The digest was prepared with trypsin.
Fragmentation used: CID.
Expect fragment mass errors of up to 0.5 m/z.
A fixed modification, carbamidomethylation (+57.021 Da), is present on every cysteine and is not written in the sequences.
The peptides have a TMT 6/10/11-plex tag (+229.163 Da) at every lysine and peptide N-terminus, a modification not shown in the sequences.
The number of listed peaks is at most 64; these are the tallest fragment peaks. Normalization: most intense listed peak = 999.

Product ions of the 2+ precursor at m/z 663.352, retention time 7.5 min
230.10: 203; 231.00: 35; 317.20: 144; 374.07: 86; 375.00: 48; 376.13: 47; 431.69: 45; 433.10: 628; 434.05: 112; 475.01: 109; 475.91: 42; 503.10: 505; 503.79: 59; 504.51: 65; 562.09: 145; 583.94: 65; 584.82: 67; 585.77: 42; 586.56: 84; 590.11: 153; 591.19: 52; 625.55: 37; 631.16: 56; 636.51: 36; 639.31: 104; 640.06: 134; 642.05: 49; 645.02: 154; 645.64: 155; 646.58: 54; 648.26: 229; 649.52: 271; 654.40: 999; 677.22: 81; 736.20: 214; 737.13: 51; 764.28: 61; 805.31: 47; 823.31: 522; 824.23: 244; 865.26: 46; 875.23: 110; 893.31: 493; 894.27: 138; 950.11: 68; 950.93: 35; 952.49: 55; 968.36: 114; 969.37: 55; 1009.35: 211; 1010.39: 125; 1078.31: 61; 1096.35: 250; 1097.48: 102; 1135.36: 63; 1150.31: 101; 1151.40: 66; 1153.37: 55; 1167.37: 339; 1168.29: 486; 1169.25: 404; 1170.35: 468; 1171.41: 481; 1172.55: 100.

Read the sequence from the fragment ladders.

In neutral form, the 2+ precursor at m/z 663.352 has a mass of 1324.689 Da.

y ladder, read from the C-terminal end, beginning with water plus a proton (19.018):
y1 376.13: +357.11 = K(+229.16)
y2 433.10: +56.97 = G
y? 736.20: +303.10 = a gap that may be F + R, or M(+15.99) + R (this step gives no order)
y? 823.31: +87.11 = S
y? 1009.35: +186.04 = a gap that may be W, or A + D, or E + G, or S + V (this step gives no order)
Subtract the last y ion from the whole peptide (MH+): 316.35 = S with the terminal +229.16

The b ladder begins at 1.007 (a proton) and is read from the N-terminus:
b1 317.20: +316.19 = S with the terminal +229.16
b2 374.07: +56.87 = G
b3 503.10: +129.03 = E
b4 590.11: +87.01 = S
b5 677.22: +87.11 = S
b6 764.28: +87.06 = S
b7 893.31: +129.03 = E
The last b ion falls 414.38 short of MH+ minus water, which corresponds to a gap that may be G + K(+229.16) (this step gives no order)

Record: peptide SGESSSEGK, matched; mass 1324.688 Da, calculated.

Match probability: 99%
Peak annotations:
* 376.13 = y1+
* 433.10 = y2+
* 736.20 = y5+
* 823.31 = y6+
* 1009.35 = y8+
* 317.20 = b1+
* 374.07 = b2+
* 503.10 = b3+
* 590.11 = b4+
* 677.22 = b5+
* 764.28 = b6+
* 893.31 = b7+
* 631.16 = y4-H2O+
* 805.31 = y6-H2O+
* 875.23 = b7-H2O+
* 475.01 = a3+
* 865.26 = a7+
* 654.40 = parent-H2O++
* 434.05 = y2+ 13C
* 591.19 = b4+ 13C
* 737.13 = y5+ 13C
* 824.23 = y6+ 13C
* 894.27 = b7+ 13C
* 1010.39 = y8+ 13C